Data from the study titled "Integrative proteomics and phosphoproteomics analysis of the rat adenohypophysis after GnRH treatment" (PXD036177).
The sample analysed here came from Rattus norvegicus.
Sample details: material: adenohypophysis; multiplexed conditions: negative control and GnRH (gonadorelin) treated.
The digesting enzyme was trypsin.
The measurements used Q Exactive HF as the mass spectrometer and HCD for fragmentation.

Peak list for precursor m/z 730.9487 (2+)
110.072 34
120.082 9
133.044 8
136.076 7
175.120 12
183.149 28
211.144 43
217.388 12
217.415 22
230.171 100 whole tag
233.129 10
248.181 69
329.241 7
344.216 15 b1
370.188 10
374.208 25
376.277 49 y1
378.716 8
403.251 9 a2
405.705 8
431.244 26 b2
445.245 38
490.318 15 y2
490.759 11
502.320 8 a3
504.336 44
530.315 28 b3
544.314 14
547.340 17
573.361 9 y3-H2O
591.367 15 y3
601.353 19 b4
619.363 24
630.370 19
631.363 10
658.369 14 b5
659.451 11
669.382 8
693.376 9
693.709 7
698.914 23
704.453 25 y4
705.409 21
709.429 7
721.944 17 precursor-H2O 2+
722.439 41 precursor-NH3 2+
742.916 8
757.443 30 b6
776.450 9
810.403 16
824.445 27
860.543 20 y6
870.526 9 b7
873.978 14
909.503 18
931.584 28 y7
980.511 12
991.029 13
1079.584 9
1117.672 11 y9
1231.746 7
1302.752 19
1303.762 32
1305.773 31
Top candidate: [+229.1629]-NSVAGVLTNK[+229.1629]
Estimated confidence: very high
Modifications: a TMT 6/10/11-plex tag on the N-terminus and a TMT 6/10/11-plex tag on K10
Precursor error: +4.4 ppm
Share of listed intensity explained: 38%
Organism: Rattus norvegicus
Precursor neutral mass: 1459.883 Da